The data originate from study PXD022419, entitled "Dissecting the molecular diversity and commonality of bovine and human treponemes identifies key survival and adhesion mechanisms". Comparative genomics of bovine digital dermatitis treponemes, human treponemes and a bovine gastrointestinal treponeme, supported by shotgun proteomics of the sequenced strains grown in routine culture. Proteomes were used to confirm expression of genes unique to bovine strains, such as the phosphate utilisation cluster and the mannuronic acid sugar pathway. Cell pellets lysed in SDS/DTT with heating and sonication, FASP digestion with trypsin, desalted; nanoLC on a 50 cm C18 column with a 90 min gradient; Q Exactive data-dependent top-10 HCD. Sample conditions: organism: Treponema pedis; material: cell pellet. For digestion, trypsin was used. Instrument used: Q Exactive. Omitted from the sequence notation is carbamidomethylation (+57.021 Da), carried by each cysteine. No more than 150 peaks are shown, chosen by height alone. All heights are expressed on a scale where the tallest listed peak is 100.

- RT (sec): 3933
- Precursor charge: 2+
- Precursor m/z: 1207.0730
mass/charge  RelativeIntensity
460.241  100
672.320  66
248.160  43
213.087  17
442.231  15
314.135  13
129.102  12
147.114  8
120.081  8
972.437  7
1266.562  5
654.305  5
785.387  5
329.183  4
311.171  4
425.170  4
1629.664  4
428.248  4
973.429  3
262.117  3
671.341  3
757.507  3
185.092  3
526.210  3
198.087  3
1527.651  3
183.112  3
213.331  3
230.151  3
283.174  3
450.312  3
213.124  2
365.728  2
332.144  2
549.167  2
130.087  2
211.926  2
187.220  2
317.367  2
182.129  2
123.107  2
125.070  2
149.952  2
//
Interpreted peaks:
ion	m/z
immonium F	120.081
y1-H2O	129.102
y1-NH3	130.087
y1	147.114
b2-H2O	182.129
b2-NH3	183.112
int PD-CO	185.092
int PD	213.087
y2-H2O	230.151
y2	248.160
int FN	262.117
b3-H2O	311.171
int PDT	314.135
b3	329.183
int PDPD	425.170
b4	428.248
y4-H2O	442.231
y4	460.241
int PDPDT	526.210
b6-NH3	654.305
b6	671.341
y6	672.320
b8	972.437
b10	1266.562
Proposed peptide: KAEVENWDFFFNTIPDPDTK 90%
Modified residues: none; Molecular formula: C112H157N25O35; Mass error: +1.7 ppm; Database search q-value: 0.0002; Protein match: Pyruvate ferredoxin/flavodoxin oxidoreductase (TPE_0803, S6A867); Location: 778-797; Residues the ladder does not order: K1-E3, E5-N6, W7-D8, F11-I14, P15-D16, P17-D18